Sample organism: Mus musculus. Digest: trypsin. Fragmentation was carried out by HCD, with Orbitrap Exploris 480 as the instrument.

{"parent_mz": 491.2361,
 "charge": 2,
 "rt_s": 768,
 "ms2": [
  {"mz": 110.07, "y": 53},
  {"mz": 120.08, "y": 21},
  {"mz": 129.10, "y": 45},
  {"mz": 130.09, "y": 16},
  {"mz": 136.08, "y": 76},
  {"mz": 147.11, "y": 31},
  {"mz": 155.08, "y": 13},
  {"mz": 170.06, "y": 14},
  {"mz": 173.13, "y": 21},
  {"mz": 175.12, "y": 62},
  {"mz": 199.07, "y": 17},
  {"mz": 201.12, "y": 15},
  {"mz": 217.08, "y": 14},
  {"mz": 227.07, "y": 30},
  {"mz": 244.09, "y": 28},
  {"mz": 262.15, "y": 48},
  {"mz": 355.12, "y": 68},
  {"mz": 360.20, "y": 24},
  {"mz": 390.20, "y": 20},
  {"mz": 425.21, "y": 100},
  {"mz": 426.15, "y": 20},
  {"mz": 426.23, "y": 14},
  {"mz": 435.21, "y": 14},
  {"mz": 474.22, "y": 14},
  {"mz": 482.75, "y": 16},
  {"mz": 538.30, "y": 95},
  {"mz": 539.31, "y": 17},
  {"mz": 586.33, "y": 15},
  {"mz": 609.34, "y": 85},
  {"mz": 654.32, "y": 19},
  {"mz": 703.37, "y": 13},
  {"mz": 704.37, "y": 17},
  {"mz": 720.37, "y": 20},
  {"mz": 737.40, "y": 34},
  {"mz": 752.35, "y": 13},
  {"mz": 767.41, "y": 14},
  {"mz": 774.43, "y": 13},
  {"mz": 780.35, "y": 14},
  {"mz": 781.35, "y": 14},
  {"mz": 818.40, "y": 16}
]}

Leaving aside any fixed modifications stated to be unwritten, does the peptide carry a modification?
None to report.

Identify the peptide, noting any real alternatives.
EDQALYSR - 99%

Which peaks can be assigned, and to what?
Imm-Y	136.08
y1	175.12
a2	217.08
b2-H2O	227.07
int(DQ)	244.09
y2	262.15
b3-H2O	355.12
y6-H2O++	360.20
y3	425.21
y4	538.30
y5	609.34
y6-NH3	720.37
y6	737.40